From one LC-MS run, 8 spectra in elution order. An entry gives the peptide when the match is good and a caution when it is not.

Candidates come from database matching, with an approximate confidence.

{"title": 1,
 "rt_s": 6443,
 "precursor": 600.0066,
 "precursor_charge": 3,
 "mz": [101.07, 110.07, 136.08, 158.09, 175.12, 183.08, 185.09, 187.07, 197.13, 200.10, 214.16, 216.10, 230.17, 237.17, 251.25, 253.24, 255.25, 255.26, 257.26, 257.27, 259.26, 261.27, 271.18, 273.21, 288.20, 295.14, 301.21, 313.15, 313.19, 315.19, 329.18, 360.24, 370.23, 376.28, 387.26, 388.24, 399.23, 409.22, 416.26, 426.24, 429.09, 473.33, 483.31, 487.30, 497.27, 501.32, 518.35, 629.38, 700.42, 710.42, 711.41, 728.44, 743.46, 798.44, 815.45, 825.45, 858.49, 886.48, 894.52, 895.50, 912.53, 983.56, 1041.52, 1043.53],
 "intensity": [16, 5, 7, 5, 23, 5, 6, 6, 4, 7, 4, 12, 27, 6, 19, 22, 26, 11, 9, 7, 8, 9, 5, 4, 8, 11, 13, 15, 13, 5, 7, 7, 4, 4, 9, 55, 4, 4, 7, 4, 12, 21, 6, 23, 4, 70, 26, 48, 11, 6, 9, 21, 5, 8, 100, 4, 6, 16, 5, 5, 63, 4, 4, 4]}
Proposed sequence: [TMT6plex]-ASLQADAPSQLAQIR (firm)
Modifications: a TMT 6/10/11-plex tag on the N-terminus
Share of listed intensity explained: 75%
Ions assigned: 815.45 is b6+ | 501.32 is b3+ | 912.53 is y8+ | 388.24 is b2+ | 629.38 is b4+ | 230.17 is intact tag | 487.30 is y4+ | 175.12 is y1+ | 728.44 is y6+ | 473.33 is a3+ | 101.07 is imm Q | 886.48 is b7+ | 313.15 is int. PSQ | 301.21 is b1+ | 313.19 is int. LQA | 216.10 is int. SQ | 700.42 is b5+ | 295.14 is int. PSQ-H2O | 711.41 is y6-NH3+ | 798.44 is y7-NH3+ | 288.20 is y2+ | 360.24 is a2+ | 416.26 is y3+ | 200.10 is int. QA | 329.18 is int. SLQ | 185.09 is int. PS | 858.49 is a7+ | 187.07 is int. AD | 483.31 is b3-H2O+ | 895.50 is y8-NH3+ | 271.18 is y2-NH3+ | 894.52 is y8-H2O+ | 158.09 is y1-NH3+ | 273.21 is a1+ | 426.24 is int. PSQL | 370.23 is b2-H2O+ | 399.23 is y3-NH3+ | 983.56 is y9+ | 497.27 is int. PSQLA

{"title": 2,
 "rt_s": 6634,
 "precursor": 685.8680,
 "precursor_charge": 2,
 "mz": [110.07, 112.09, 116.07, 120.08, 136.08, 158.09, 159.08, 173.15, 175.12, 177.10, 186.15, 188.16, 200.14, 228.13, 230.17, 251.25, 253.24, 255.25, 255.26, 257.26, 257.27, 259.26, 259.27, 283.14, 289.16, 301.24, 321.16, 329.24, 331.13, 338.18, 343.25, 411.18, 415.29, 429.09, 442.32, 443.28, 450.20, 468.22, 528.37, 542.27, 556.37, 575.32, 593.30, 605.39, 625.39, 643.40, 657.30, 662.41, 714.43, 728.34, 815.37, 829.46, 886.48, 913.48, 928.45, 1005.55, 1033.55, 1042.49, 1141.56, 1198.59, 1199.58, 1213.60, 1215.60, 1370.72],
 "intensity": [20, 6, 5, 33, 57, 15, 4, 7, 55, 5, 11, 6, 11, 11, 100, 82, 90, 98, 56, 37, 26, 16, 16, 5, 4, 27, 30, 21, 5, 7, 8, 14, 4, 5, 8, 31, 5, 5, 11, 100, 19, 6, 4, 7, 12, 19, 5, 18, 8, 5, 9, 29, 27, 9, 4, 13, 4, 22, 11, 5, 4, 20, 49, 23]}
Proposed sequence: [TMT6plex]-VNLSAN[Deamidated]GFYR (firm)
Modifications: a TMT 6/10/11-plex tag on the N-terminus and deamidation on N6
Share of listed intensity explained: 53%
Ions assigned: 542.27 is y4+ | 230.17 is intact tag | 136.08 is imm Y | 175.12 is y1+ | 120.08 is imm F | 443.28 is b2+ | 321.16 is y2-NH3+ | 829.46 is b6+ | 886.48 is b7+ | 301.24 is a1+ | 1370.72 is prec+ | 1042.49 is y9+ | 329.24 is b1+ | 643.40 is b4+ | 556.37 is b3+ | 158.09 is y1-NH3+ | 1005.55 is a8+ | 625.39 is b4-H2O+ | 528.37 is a3+ | 200.14 is int. NL-CO | 228.13 is int. NL | 815.37 is y7+ | 714.43 is b5+ | 338.18 is y2+ | 112.09 is imm R-NH3 | 331.13 is int. SAN[Deamidated]G | 728.34 is y6+ | 468.22 is y3-NH3+ | 657.30 is y5+ | 415.29 is a2+ | 1033.55 is b8+ | 159.08 is int. SA | 928.45 is y8+

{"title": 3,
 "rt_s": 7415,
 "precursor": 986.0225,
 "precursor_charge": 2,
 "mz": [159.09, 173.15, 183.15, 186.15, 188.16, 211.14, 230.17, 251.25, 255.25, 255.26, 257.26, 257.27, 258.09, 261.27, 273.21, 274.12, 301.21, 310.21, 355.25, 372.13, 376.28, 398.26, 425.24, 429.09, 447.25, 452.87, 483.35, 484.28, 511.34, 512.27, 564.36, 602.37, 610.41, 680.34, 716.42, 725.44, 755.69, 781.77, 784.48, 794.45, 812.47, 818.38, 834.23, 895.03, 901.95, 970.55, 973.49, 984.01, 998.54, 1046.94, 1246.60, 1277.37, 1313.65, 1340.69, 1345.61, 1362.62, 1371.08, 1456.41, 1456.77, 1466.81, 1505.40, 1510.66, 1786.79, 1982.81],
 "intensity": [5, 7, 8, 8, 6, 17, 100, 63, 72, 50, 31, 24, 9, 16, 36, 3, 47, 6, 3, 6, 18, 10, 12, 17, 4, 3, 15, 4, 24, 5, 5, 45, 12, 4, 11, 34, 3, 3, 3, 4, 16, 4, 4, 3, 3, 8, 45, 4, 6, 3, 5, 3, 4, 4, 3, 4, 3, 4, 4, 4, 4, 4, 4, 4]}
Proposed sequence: [TMT6plex]-APLVN[Deamidated]SWPC[Carbamidomethyl]NPEK[TMT6plex] (firm)
Modifications: a TMT 6/10/11-plex tag on the N-terminus, deamidation on N5, carbamidomethylation on C9 and a TMT 6/10/11-plex tag on K13
Share of listed intensity explained: 51%
Ions assigned: 230.17 is intact tag | 301.21 is b1+ | 602.37 is y3+ | 973.49 is y6+ | 273.21 is a1+ | 725.44 is b5+ | 511.34 is b3+ | 376.28 is y1+ | 812.47 is b6+ | 483.35 is a3+ | 610.41 is b4+ | 425.24 is int. PLVN[Deamidated] | 716.42 is y4+ | 398.26 is b2+ | 310.21 is int. PLV | 372.13 is int. PC[Carbamidomethyl]N | 998.54 is b7+ | 159.09 is imm W | 1246.60 is y8+ | 512.27 is int. PLVN[Deamidated]S | 784.48 is a6+

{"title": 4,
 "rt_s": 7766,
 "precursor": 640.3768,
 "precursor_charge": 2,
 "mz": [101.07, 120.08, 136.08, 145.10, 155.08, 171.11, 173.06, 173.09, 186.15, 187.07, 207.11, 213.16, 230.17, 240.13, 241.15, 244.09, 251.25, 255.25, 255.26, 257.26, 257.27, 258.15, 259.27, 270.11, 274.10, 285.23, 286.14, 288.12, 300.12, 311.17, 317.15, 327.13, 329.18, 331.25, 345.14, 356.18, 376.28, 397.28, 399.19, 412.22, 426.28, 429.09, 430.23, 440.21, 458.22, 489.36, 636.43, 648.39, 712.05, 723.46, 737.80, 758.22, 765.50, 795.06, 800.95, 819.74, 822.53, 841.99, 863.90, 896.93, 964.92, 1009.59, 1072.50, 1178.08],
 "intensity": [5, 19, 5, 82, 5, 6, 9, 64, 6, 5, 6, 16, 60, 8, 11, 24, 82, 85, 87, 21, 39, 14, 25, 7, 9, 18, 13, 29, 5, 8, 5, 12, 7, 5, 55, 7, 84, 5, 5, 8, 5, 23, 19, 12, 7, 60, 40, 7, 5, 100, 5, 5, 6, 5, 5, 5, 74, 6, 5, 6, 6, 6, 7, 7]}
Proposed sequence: TADGIVSFLK[TMT6plex] (firm)
Modifications: a TMT 6/10/11-plex tag on K10
Share of listed intensity explained: 58%
Ions assigned: 723.46 is y4+ | 376.28 is y1+ | 145.10 is a2+ | 822.53 is y5+ | 173.09 is b2+ | 230.17 is intact tag | 489.36 is y2+ | 345.14 is b4+ | 636.43 is y3+ | 288.12 is b3+ | 244.09 is int. ADG | 430.23 is a5+ | 120.08 is imm F | 213.16 is int. IV | 286.14 is int. DGI | 440.21 is b5-H2O+ | 327.13 is b4-H2O+ | 173.06 is int. DG | 270.11 is b3-H2O+ | 458.22 is b5+ | 171.11 is int. GI | 187.07 is int. AD | 317.15 is a4+ | 155.08 is b2-H2O+

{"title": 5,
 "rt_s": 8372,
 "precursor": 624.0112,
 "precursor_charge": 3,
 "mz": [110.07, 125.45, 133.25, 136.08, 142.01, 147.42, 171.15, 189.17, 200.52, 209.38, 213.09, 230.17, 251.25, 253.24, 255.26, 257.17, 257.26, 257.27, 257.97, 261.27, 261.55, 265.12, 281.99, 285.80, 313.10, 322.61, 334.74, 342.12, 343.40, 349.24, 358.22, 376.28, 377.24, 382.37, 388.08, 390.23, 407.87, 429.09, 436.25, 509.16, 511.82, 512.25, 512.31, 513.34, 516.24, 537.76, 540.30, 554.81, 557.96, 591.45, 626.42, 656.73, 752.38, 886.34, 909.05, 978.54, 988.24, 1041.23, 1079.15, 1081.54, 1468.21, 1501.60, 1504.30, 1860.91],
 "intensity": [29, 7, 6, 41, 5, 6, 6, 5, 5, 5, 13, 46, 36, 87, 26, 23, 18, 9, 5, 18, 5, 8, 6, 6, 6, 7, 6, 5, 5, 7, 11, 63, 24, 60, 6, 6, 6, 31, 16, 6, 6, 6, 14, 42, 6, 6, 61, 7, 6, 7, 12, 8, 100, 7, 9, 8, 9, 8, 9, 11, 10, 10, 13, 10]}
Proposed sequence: [TMT6plex]-FYPDVTEYLHK[TMT6plex] (firm)
Modifications: a TMT 6/10/11-plex tag on the N-terminus and a TMT 6/10/11-plex tag on K11
Share of listed intensity explained: 44%
Ions assigned: 752.38 is b4+ | 376.28 is y1+ | 540.30 is b2+ | 230.17 is intact tag | 513.34 is y2+ | 136.08 is imm Y | 110.07 is imm H | 377.24 is b1+ | 257.17 is y2++ | 512.31 is a2+ | 626.42 is y3+ | 1081.54 is b7+ | 349.24 is a1+

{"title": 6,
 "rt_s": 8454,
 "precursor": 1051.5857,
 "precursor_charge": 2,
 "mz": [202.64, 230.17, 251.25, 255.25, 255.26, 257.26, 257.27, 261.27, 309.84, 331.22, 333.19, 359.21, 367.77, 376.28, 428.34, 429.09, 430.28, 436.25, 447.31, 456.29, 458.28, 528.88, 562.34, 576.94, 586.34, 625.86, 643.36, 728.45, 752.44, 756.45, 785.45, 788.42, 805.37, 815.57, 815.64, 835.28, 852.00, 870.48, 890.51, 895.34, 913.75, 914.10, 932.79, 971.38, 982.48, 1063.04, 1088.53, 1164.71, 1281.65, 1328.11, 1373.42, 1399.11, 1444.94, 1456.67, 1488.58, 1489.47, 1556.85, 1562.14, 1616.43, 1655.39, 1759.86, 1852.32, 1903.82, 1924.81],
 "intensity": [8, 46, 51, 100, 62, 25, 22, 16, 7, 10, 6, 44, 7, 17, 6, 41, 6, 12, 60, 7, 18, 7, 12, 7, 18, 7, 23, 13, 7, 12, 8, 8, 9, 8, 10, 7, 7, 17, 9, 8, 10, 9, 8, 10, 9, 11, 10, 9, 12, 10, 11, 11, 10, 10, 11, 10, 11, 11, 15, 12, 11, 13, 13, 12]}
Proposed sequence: [TMT6plex]-EVQGLNWGVSAIGN[Deamidated]AK[TMT6plex] (good)
Modifications: a TMT 6/10/11-plex tag on the N-terminus, deamidation on N14 and a TMT 6/10/11-plex tag on K16
Share of listed intensity explained: 30%
Ions assigned: 447.31 is y2+ | 230.17 is intact tag | 359.21 is b1+ | 643.36 is b4+ | 586.34 is b3+ | 458.28 is b2+ | 376.28 is y1+ | 870.48 is b6+ | 728.45 is a5+ | 562.34 is y3+ | 756.45 is b5+ | 331.22 is a1+ | 890.51 is y7+ | 430.28 is a2+

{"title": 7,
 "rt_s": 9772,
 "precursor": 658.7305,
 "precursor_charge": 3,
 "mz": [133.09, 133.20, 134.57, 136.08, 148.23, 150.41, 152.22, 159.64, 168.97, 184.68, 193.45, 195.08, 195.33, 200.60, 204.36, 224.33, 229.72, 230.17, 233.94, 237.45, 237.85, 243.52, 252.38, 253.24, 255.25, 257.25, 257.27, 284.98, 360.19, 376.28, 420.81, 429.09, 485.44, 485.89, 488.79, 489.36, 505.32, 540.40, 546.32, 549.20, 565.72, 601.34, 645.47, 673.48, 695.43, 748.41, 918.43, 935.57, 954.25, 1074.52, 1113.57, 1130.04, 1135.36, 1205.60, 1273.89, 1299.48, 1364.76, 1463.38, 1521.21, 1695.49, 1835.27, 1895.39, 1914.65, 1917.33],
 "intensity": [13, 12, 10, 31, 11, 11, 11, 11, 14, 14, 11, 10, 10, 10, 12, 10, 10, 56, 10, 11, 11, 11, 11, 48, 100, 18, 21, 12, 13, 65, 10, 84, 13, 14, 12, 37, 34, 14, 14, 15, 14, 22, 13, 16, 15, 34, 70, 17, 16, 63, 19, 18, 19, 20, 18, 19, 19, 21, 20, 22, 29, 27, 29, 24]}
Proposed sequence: [TMT6plex]-TNTEADGVGIIALLK[TMT6plex] with an M+1 precursor (fair)
Ions assigned: 918.43 is b7+ | 376.28 is y1+ | 1074.52 is b9+ | 230.17 is intact tag | 489.36 is y2+ | 673.48 is y4+ | 546.32 is b3+

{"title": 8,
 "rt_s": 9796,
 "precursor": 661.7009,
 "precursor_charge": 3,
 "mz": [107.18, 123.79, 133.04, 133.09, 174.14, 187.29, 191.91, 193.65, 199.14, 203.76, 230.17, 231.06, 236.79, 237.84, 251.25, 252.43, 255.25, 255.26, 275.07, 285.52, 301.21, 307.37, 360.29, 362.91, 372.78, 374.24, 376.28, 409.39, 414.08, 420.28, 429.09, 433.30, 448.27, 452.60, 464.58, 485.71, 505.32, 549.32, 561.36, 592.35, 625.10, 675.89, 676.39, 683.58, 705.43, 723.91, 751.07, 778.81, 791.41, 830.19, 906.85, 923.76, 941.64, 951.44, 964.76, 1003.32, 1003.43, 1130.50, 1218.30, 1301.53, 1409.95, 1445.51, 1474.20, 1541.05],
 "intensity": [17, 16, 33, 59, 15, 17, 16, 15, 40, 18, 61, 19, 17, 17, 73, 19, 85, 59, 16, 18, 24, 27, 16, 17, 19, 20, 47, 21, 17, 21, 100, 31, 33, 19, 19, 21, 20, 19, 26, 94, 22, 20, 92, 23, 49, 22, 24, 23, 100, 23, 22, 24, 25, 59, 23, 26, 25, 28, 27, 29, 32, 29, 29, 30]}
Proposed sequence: [TMT6plex]-AFIDN[Deamidated]C[Carbamidomethyl]LTLLSEK[TMT6plex] (good)
Modifications: a TMT 6/10/11-plex tag on the N-terminus, deamidation on N5, carbamidomethylation on C6 and a TMT 6/10/11-plex tag on K13
Share of listed intensity explained: 32%
Ions assigned: 791.41 is b5+ | 592.35 is y3+ | 676.39 is b4+ | 230.17 is intact tag | 951.44 is b6+ | 705.43 is y4+ | 376.28 is y1+ | 448.27 is b2+ | 133.04 is imm C(cam) | 561.36 is b3+ | 301.21 is b1+ | 420.28 is a2+ | 505.32 is y2+

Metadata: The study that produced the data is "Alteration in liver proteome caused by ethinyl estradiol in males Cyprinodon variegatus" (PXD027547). The biological material was derived from Cyprinodon variegatus. Liver proteins extracted in urea/thiourea/CHAPS by sonication, acetone precipitated, trypsin digested, TMT10-plex labelled, pooled, high-pH reversed-phase fractionated into 8 fractions; nanoLC (EASY-nLC) ESI-MS/MS on LTQ Orbitrap Elite. Conditions of this sample: run type: fraction series; material: liver; sex: male; TMT mix: 5 ethinyl estradiol 100 ng/L pools and 5 solvent control (DMSO) pools; time: 7 days exposure. Proteins were cut into peptides with trypsin. The instrument in this experiment was LTQ Orbitrap Elite.